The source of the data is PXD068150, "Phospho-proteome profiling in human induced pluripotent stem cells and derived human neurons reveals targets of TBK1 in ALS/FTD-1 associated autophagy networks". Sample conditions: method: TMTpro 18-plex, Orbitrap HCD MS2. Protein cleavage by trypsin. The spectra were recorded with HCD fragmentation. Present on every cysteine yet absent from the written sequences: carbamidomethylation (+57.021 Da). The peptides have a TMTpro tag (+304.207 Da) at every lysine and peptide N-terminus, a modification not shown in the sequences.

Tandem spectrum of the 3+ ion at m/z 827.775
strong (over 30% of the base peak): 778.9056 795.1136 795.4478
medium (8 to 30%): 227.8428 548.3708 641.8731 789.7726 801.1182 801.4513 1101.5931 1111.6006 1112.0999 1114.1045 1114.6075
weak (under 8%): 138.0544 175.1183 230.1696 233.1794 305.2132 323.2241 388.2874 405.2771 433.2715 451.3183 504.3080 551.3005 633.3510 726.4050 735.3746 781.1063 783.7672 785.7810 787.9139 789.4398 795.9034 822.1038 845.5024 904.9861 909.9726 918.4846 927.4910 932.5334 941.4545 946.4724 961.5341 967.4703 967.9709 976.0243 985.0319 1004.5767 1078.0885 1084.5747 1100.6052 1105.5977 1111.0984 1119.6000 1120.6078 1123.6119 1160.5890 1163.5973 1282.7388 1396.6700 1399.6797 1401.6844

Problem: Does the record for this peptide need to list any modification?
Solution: Modified: yes (phosphorylation on S8).

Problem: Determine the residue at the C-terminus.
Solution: Lysine, written K.

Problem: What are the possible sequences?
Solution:
  QAEATRAS(ph)PPRSPAEPK - 0.99

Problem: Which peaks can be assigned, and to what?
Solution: 305.21 intact tag, 405.28 a1, 433.27 b1, 451.32 y1, 504.31 b2, 548.37 y2, 551.30 b8-H3PO4^2, 633.35 b3, 641.87 y9^2, 726.41 b11-H3PO4^2, 795.11 precursor-H3PO4^3, 795.45 precursor-H3PO4^3+i, 822.10 precursor-NH3^3, 845.50 y5, 918.48 b15-H3PO4^2, 932.53 y6, 961.53 b6, 967.47 b15^2, 967.97 b15^2+i, 1101.59 b8-H3PO4, 1282.74 y9

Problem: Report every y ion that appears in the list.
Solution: y1, y2, y5, y6 and y9.

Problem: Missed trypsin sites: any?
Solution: The enzyme failed to cut after R6 and R11, giving a count of 2.